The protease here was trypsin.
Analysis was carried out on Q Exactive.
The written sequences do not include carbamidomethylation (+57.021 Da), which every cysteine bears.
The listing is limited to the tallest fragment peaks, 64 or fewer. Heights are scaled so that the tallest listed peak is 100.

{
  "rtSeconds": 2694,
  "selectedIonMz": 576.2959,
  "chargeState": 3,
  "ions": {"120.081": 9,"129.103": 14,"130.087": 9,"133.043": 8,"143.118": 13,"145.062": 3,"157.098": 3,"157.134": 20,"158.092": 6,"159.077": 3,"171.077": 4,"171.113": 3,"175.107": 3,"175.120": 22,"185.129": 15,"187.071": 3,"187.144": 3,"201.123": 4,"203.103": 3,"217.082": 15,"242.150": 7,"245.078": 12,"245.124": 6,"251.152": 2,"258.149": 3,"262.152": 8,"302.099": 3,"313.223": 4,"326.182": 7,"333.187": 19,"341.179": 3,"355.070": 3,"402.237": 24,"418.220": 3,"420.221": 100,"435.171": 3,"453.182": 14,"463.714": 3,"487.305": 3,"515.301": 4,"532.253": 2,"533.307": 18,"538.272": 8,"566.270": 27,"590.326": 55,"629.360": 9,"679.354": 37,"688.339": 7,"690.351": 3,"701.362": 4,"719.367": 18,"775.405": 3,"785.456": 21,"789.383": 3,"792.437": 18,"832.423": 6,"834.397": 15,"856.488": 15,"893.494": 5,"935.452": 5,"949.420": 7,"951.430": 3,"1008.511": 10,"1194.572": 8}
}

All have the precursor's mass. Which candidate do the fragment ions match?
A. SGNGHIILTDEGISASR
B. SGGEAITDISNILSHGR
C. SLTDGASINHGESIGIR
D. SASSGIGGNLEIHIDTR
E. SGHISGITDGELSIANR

Best fit: A

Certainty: 0.99
Peak annotations: 143.12 -> int(GI-CO); 145.06 -> b2; 158.09 -> y1-NH3; 159.08 -> int(SA); 171.11 -> int(GI); 175.12 -> y1; 187.07 -> int(EG); 201.12 -> int(IS); 217.08 -> int(TD); 245.08 -> int(DE); 245.12 -> y2-NH3; 251.15 -> int(HI); 258.15 -> y5-H2O++; 262.15 -> y2; 302.10 -> int(DEG); 333.19 -> y3; 420.22 -> y4; 435.17 -> b5-H2O; 453.18 -> b5; 515.30 -> y5-H2O; 533.31 -> y5; 538.27 -> a6; 566.27 -> b6; 590.33 -> y6; 679.35 -> b7; 701.36 -> y7-H2O; 719.37 -> y7; 775.41 -> b8-NH3; 792.44 -> b8; 834.40 -> y8; 893.49 -> b9; 935.45 -> y9; 1008.51 -> b10; 1194.57 -> b12